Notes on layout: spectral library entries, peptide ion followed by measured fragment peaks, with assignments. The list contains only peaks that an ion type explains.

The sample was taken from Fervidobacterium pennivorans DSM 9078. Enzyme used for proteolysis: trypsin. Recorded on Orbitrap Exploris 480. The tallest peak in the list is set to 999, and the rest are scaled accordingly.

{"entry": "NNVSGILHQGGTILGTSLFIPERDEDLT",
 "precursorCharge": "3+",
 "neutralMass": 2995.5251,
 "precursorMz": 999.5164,
 "mz_values": [120.065,120.081,212.066,229.093,284.198,328.161,330.166,580.793,589.801,637.335,646.339,680.373,742.297,816.426,974.441,1087.526,1160.579,1161.574,1178.590,1234.593,1274.648,1291.670,1347.680,1404.765,1434.702,1592.780],
 "intensity_values": [60,118,56,337,61,187,55,56,76,83,53,61,182,59,999,276,59,61,101,391,70,149,100,107,105,97],
 "annotation": ["y1","immonium F","b2-17","b2","int(GIL)","b3","y3-18","b12-18^2","b12^2","b13-18^2","b13^2","b7-18","int(PERDED)","b17-18^2","y8","y9","b12-18","b12-17","b12","y10","b13-17","b13","y11","b14","y12","y14"]}
Confidence: 99%